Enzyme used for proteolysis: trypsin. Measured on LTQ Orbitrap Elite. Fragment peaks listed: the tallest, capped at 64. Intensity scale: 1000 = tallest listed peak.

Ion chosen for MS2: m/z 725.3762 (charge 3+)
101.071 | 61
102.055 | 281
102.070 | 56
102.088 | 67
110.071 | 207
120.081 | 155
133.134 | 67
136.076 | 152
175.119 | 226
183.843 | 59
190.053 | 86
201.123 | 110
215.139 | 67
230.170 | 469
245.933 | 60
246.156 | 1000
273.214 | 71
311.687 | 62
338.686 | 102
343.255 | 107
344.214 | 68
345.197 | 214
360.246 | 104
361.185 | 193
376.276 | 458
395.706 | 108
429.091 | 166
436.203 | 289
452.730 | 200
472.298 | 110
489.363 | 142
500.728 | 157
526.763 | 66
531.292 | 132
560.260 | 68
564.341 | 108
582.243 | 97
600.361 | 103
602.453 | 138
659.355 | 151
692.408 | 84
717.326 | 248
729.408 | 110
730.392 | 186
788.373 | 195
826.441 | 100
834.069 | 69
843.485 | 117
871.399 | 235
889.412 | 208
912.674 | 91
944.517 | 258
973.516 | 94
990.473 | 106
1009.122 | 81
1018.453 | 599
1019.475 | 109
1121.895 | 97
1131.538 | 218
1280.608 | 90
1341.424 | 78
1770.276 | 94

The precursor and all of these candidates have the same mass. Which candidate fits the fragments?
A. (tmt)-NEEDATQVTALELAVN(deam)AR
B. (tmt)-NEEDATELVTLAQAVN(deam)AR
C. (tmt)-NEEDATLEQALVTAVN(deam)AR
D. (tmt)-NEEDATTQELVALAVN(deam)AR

Candidate B.

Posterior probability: 0.99
Fragment assignments:
175.119 y1 +R
246.156 y2 +A
361.185 y3 +N(deam)
531.292 y5 +AV
659.355 y6 +Q
730.392 y7 +A
843.485 y8 +L
944.517 y9 +T
729.408 y14^2
344.214 b1 +(tmt)-N
717.326 b4 +EED
788.373 b5 +A
889.412 b6 +T
1018.453 b7 +E
1131.538 b8 +L
826.441 y8-17
871.399 b6-18
201.123 internal VT
215.139 internal TL
101.071 Imm-Q
102.055 Imm-E
230.170 intact tag